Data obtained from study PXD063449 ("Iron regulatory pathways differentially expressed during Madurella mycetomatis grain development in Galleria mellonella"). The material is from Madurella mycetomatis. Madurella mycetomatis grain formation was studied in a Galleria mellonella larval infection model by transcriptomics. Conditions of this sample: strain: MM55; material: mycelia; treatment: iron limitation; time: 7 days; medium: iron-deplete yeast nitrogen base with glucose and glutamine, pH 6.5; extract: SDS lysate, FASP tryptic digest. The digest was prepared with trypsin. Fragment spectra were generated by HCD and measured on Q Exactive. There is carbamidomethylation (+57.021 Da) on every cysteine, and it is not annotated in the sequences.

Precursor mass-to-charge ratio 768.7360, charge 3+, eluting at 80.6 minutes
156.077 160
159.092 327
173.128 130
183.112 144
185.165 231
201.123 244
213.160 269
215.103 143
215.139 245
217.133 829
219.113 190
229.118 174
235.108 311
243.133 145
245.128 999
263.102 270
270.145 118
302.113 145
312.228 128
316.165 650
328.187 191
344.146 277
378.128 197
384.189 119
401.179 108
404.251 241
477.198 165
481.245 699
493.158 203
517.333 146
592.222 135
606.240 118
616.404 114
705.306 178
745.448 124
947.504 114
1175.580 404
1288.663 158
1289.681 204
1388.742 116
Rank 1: LDDFDVLVVLGGNSDEVLKEK, 0.99
Intensity explained: 32%
Cleavages seen: 11 of 20
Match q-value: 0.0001
Source protein: Protein DJ-1 (MMYC01_208956, A0A175VSX9)
Order not fixed by the main ion series: L1-D2, F4-D5, L7-V9, G11-N13, S14-D15, K19-K21
Explained peaks:
156.077 160 ?
159.092 327 ?
173.128 130 ?
183.112 144 ?
185.165 231 ?
201.123 244 a2
213.160 269 ?
215.103 143 ?
215.139 245 ?
217.133 829 ?
219.113 190 ?
229.118 174 b2
235.108 311 ?
243.133 145 ?
245.128 999 ?
263.102 270 ?
270.145 118 ?
302.113 145 ?
312.228 128 int VLV
316.165 650 ?
328.187 191 int DVL
344.146 277 b3
378.128 197 int DDF
384.189 119 ?
401.179 108 ?
404.251 241 y3
477.198 165 int DFDV
481.245 699 ?
493.158 203 int DDFD
517.333 146 y4
592.222 135 ?
606.240 118 b5
616.404 114 y5
705.306 178 b6
745.448 124 y6
947.504 114 y8
1175.580 404 y11
1288.663 158 y12
1289.681 204 ?
1388.742 116 ?